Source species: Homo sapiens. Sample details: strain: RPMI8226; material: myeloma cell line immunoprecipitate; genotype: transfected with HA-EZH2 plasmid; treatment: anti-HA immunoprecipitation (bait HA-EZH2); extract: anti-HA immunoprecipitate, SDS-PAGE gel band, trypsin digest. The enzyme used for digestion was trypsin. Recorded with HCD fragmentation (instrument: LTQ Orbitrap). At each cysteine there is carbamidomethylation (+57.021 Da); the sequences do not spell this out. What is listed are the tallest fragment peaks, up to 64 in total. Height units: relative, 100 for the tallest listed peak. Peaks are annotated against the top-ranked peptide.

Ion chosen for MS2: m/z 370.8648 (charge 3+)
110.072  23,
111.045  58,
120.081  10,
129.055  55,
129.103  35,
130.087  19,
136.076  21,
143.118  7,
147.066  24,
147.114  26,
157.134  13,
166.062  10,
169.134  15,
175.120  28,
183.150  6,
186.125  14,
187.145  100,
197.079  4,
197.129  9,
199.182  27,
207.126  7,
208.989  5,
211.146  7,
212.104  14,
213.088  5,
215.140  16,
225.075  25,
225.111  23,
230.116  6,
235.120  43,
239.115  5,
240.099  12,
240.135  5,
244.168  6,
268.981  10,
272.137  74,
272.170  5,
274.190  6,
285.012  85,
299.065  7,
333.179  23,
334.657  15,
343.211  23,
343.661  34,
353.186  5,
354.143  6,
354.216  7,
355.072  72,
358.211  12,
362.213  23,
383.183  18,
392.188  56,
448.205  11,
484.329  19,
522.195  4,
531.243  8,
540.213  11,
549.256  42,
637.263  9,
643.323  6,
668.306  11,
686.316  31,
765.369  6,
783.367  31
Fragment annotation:
147.114,y(1)
333.179,y(3)
448.205,y(4)
549.256,y(5)
686.316,y(6)
343.661,y(6)^2
783.367,y(7)
392.188,y(7)^2
215.140,b(2)
129.103,y(1)-H2O
130.087,y(1)-NH3
531.243,y(5)-H2O
668.306,y(6)-H2O
334.657,y(6)-H2O^2
383.183,y(7)-H2O^2
197.129,b(2)-H2O
187.145,a(2)
354.143,int. HTD
637.263,int. PHTDGE
110.072,H immonium
Plausible peptides: {"TLIPHTDGEK": "secure"}
Modifications: none | Molecular formula: C48H79N13O17 | Theoretical neutral mass: 1109.5717 Da | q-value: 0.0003 | Order taken from the database: T1-L2, G8-E9